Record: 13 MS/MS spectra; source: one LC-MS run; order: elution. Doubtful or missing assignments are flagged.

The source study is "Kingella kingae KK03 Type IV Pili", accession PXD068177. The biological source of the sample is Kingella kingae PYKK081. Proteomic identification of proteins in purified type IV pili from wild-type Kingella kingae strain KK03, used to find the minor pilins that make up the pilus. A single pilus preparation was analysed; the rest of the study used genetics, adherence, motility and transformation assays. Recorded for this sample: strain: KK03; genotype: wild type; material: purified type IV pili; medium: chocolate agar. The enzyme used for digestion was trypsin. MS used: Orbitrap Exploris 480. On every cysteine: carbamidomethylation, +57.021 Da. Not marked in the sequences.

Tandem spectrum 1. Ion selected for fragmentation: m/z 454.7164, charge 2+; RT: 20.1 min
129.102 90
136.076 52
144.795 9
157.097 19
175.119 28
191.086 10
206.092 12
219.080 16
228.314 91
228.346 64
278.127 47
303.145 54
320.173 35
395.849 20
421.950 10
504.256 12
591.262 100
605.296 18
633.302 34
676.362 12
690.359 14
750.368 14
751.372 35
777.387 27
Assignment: MSVSGQGSR (confidence 90%)
Modified residues: none | Formula: C34H61N13O14S | Calculated monoisotopic mass: 907.4182 Da | Share of listed intensity explained: 13% | Bond coverage: 4 of 8 | Source protein: Inner membrane lipoprotein YiaD (yiaD, A0AAX2J0V4) | Stretches of unproven order: V3-S4, G5-S8
Ion assignments:
175.119: y1
777.387: y8
219.080: b2
690.359: y7
504.256: y5
191.086: a2

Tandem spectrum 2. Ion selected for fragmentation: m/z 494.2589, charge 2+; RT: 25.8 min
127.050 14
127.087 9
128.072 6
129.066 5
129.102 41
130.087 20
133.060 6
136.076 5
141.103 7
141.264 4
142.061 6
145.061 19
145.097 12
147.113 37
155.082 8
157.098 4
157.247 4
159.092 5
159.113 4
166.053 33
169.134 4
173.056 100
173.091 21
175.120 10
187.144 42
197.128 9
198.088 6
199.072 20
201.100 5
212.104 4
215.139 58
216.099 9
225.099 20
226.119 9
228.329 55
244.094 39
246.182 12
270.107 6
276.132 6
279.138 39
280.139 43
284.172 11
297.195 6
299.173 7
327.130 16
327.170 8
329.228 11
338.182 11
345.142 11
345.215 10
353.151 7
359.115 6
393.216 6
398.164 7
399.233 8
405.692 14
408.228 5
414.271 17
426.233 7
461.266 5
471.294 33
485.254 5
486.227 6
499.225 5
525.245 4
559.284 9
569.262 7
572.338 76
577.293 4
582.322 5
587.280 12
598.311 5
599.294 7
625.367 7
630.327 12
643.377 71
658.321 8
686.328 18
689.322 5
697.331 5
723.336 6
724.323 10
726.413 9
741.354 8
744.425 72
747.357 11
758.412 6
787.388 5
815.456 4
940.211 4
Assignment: DGATATGPAVK (confidence 99%)
Modified residues: none | Formula: C41H70N12O16 | Calculated monoisotopic mass: 986.5033 Da | Share of listed intensity explained: 50% | Bond coverage: 8 of 10 | Stretches of unproven order: D1-G2, P8-A9
Ion assignments:
173.056: b2
572.338: y6
744.425: y8
643.377: y7
129.102: y1-H2O
244.094: b3
147.113: y1
471.294: y5
173.091: int AT
130.087: y1-NH3
145.061: a2
414.271: y4
327.130: b4-H2O
246.182: y2
145.097: int AT-CO
345.142: b4
724.323: b9-H2O
216.099: a3
127.087: int GP-CO
226.119: int GPA
726.413: y8-H2O
399.233: y9-H2O++
155.082: int GP
625.367: y7-H2O
398.164: b5-H2O
408.228: y9++
129.066: int GA
485.254: prec-H2O++
815.456: y9
Probably mixed in: SHISSNATSWEHK, charge 3, m/z 495.24; its peaks: b2 225.099, y2 284.172, b3 338.182, y4 599.294, y5 686.328, b7 697.331

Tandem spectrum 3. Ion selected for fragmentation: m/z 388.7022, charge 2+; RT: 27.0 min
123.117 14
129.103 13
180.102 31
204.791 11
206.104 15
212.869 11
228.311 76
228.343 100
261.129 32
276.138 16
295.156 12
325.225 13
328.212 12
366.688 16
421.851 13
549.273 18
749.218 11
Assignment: NIPSSMK (confidence 60%)
Ion assignments:
261.129: y2-NH3
549.273: y5
129.103: y1-H2O

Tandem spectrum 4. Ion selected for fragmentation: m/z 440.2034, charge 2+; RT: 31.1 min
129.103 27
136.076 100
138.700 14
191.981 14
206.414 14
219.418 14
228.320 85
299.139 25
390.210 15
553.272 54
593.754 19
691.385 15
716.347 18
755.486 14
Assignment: YYYGTGR (confidence 99%)
Modified residues: none | Formula: C41H54N10O12 | Calculated monoisotopic mass: 878.3923 Da | Share of listed intensity explained: 50% | Bond coverage: 3 of 6 | Source protein: Small ribosomal subunit protein uS9 (rpsI, A0AAX2J209) | Stretches of unproven order: G4-R7
Ion assignments:
136.076: imm(Y)
553.272: y5
299.139: a2
716.347: y6
390.210: y4

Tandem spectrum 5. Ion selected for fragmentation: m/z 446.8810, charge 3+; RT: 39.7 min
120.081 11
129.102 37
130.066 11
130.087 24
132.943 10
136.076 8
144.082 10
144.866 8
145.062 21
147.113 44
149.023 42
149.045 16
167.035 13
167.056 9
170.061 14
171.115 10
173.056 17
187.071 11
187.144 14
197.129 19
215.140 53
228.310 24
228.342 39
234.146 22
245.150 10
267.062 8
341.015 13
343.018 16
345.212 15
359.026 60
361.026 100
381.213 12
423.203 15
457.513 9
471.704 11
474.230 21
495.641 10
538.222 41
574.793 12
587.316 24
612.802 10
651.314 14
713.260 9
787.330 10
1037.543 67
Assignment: DGEANSRLDFSK (confidence 90%)
Modified residues: none | Formula: C55H87N17O22 | Calculated monoisotopic mass: 1337.6212 Da | Share of listed intensity explained: 28% | Bond coverage: 5 of 11 | Stretches of unproven order: D1-G2, A4-D9
Ion assignments:
1037.543: y9
147.113: y1
129.102: y1-H2O
130.087: y1-NH3
234.146: y2
145.062: a2
173.056: b2
381.213: y3
574.793: y10-H2O++
120.081: imm(F)

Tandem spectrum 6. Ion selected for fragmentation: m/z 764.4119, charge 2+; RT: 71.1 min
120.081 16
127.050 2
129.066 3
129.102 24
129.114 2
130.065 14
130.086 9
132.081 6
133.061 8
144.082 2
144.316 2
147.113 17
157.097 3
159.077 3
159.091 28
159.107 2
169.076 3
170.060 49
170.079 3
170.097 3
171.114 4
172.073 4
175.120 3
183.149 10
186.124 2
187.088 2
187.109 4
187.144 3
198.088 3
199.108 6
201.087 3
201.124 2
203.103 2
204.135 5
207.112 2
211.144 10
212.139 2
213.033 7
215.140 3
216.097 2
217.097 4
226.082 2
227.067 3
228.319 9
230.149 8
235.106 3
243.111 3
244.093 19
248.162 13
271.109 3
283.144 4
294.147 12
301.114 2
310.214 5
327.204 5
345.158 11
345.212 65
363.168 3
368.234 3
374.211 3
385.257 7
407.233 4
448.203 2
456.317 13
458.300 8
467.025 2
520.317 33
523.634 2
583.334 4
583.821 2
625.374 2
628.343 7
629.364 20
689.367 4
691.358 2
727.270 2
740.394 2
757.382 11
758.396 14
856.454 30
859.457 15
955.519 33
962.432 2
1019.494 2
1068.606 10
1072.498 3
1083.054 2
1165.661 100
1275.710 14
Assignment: FSQPIVVENEPLR (confidence 99%)
Modified residues: none | Formula: C69H110N18O21 | Calculated monoisotopic mass: 1526.8093 Da | Share of listed intensity explained: 33% | Bond coverage: 9 of 12 | Source protein: Multifunctional fusion protein (msrAB, A0AAX2IZY8) | Stretches of unproven order: F1-S2, N9-E10, P11-L12
Ion assignments:
1165.661: y10
955.519: y8
856.454: y7
120.081: imm(F)
1275.710: y11-H2O
757.382: y6
345.158: b3-H2O
1068.606: y9
628.343: y5
385.257: y3
310.214: int PIV
217.097: b2-H2O
583.334: y10++
363.168: b3
368.234: y3-NH3
235.106: b2
175.120: y1
207.112: a2
129.114: imm(R)

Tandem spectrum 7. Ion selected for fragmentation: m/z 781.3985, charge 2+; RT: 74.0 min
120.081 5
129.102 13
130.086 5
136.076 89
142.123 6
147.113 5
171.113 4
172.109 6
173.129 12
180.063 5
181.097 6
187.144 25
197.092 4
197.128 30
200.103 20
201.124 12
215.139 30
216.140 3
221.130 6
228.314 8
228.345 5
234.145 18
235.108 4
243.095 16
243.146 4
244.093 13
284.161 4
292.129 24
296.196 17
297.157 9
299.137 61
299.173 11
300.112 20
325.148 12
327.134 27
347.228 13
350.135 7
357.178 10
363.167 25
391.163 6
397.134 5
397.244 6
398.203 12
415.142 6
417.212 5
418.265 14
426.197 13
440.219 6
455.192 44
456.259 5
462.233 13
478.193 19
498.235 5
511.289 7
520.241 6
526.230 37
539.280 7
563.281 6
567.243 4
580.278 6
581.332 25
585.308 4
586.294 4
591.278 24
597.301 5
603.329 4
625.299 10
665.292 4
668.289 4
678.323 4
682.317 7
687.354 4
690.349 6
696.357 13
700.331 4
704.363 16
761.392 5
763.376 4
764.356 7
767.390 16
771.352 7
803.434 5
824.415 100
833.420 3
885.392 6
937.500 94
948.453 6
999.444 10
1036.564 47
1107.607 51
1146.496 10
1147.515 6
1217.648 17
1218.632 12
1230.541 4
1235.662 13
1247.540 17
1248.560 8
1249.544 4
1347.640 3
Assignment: YYQAVIGADYALSK (confidence 99%)
Modified residues: none | Formula: C73H108N16O22 | Calculated monoisotopic mass: 1560.7824 Da | Share of listed intensity explained: 63% | Bond coverage: 12 of 13 | Source protein: Porin (porB_2, A0AAX2J0L4) | Stretches of unproven order: none
Ion assignments:
824.415: y8
937.500: y9
136.076: imm(Y)
299.137: a2
1107.607: y11
1036.564: y10
455.192: b3
526.230: b4
327.134: b2
581.332: y5
363.167: int YQA
292.129: int YQ
200.103: int QA
234.145: y2
1217.648: y12-H2O
767.390: y7
418.265: y4
347.228: y3
1235.662: y12
462.233: int YQAV
129.102: y1-H2O
244.093: int GAD
696.357: y6
1218.632: y12-NH3
173.129: int LS-CO
201.124: int LS
299.173: int QAV
357.178: int IGAD
625.299: b5
350.135: int ADY
172.109: int QA-CO
147.113: y1
498.235: a4
130.086: y1-NH3
597.301: a5
235.108: int YA
171.113: int AV

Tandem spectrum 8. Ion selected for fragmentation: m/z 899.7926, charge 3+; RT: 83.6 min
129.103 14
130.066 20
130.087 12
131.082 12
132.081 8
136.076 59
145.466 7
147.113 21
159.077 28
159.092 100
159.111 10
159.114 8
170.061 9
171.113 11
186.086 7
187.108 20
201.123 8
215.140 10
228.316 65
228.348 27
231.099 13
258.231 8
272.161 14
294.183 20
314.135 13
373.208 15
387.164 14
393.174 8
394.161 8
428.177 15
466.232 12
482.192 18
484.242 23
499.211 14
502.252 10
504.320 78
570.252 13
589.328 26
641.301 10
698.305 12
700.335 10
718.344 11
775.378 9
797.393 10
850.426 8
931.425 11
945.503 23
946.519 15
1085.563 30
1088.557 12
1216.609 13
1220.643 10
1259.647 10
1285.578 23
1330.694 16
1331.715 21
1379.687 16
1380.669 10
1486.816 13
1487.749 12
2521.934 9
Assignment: VSQNAEGRFVAGYVDSANNTLPIFK (confidence 90%)
Modified residues: none | Formula: C120H185N33O38 | Calculated monoisotopic mass: 2696.3558 Da | Share of listed intensity explained: 27% | Bond coverage: 8 of 24 | Source protein: PilC2 (pilC2, B6SE68) | Stretches of unproven order: V1-S2, Q3-V10, A11-G12, V14-D15, S16-L21, P22-I23
Ion assignments:
504.320: y4
136.076: imm(Y)
147.113: y1
187.108: b2
294.183: y2
1379.687: b13
387.164: int SANN
129.103: y1-H2O
1216.609: b12
130.087: y1-NH3
1088.557: b10
797.393: b15++
159.114: a2

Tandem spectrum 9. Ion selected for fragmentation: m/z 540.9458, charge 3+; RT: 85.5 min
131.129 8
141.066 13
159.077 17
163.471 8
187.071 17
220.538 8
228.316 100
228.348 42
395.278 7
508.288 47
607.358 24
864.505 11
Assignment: GEADGLDVGTVVGLYR (confidence 90%)
Modified residues: none | Formula: C70H113N19O25 | Calculated monoisotopic mass: 1619.8155 Da | Share of listed intensity explained: 38% | Bond coverage: 4 of 15 | Source protein: LysM domain/BON superfamily protein (NCTC10529_01113, A0AAX2J3G1) | Stretches of unproven order: G1-E2, A3-V8, G9-V11, G13-R16
Ion assignments:
508.288: y4
607.358: y5
159.077: a2
187.071: b2
864.505: y8

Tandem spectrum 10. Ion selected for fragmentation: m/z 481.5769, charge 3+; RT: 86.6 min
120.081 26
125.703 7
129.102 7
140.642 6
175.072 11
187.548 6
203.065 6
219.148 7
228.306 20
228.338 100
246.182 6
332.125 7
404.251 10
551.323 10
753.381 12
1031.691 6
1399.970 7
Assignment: DSFVGLASDFGTVK (confidence 90%)
Modified residues: none | Formula: C65H99N15O22 | Calculated monoisotopic mass: 1441.7089 Da | Share of listed intensity explained: 38% | Bond coverage: 5 of 13 | Stretches of unproven order: D1-S2, F3-A7, S8-D9, G11-T12, V13-K14
Ion assignments:
120.081: imm(F)
753.381: y7
175.072: a2
404.251: y4
551.323: y5
129.102: y1-H2O
332.125: b3-H2O
246.182: y2
203.065: b2

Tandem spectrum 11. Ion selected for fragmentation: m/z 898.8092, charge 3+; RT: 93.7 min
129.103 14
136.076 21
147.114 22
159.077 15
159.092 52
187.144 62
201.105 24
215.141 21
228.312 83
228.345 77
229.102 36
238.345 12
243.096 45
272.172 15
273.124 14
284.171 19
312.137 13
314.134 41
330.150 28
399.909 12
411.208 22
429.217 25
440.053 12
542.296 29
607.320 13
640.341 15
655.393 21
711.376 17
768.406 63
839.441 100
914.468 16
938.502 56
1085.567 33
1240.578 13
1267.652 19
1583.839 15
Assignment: TIPMTVLINAGSASASEIVAGALQDHK (confidence 90%)
Modified residues: none | Formula: C116H196N32O39S | Calculated monoisotopic mass: 2693.4058 Da | Share of listed intensity explained: 43% | Bond coverage: 9 of 26 | Source protein: Probable CtpA-like serine protease (NCTC10529_00099, A0AAX2J071) | Stretches of unproven order: T1-I2, P3-A15, S16-I18, L23-D25
Ion assignments:
839.441: y8
768.406: y7
187.144: a2
938.502: y9
330.150: int PMT
429.217: int PMTV
147.114: y1
215.141: b2
284.171: y2
1267.652: y12
711.376: y6
640.341: y5
129.103: y1-H2O
312.137: int PMT-H2O

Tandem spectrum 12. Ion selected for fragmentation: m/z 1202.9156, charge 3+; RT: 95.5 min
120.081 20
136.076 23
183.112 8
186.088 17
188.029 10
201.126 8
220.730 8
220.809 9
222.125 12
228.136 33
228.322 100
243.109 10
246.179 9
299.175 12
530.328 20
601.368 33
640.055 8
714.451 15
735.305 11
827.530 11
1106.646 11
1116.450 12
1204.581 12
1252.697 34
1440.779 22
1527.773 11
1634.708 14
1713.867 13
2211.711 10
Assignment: INAGYSSNDGHNYGLALFGQSGMFDYLLAGNIVK (confidence 90%)
Modified residues: none | Formula: C162H240N42O50S | Calculated monoisotopic mass: 3605.7249 Da | Share of listed intensity explained: 57% | Bond coverage: 12 of 33 | Source protein: Heme/hemopexin utilization protein C (hxuC, A0AAX2J509) | Stretches of unproven order: I1-N2, G4-H11, N12-A16, L17-Q20, G22-M23, F24-Y26, G30-I32, V33-K34
Ion assignments:
1252.697: y11
601.368: y6
228.136: b2
136.076: imm(Y)
1440.779: y13
530.328: y5
120.081: imm(F)
186.088: int NA
714.451: y7
1634.708: b16
1116.450: b11
299.175: b3
1527.773: y14
827.530: y8
243.109: int NAG
246.179: y2

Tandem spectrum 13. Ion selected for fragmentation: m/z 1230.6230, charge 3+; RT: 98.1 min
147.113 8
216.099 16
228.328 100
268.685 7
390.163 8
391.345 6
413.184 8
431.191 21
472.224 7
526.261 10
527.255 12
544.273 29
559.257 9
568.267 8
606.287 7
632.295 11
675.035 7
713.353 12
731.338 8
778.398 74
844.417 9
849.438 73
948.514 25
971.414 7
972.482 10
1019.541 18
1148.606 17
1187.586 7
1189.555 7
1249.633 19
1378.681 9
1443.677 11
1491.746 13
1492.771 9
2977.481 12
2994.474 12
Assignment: TNSQLPADFQTALQQSQQLVLETEAVAPEYLEK (confidence 90%)
Modified residues: none | Formula: C162H257N41O57 | Calculated monoisotopic mass: 3688.8472 Da | Share of listed intensity explained: 57% | Bond coverage: 11 of 32 | Source protein: TraB family (NCTC10529_00785, A0AAX2J2S2) | Stretches of unproven order: T1-N2, S3-Q4, P6-V20, T23-E24, P28-E32
Ion assignments:
778.398: y6
849.438: y7
544.273: b5
948.514: y8
431.191: b4
1249.633: y11
1019.541: y9
216.099: b2
1491.746: y13
527.255: b5-NH3
632.295: int PEYLE
526.261: b5-H2O
1378.681: y12
559.257: int PADFQ
147.113: y1
413.184: b4-H2O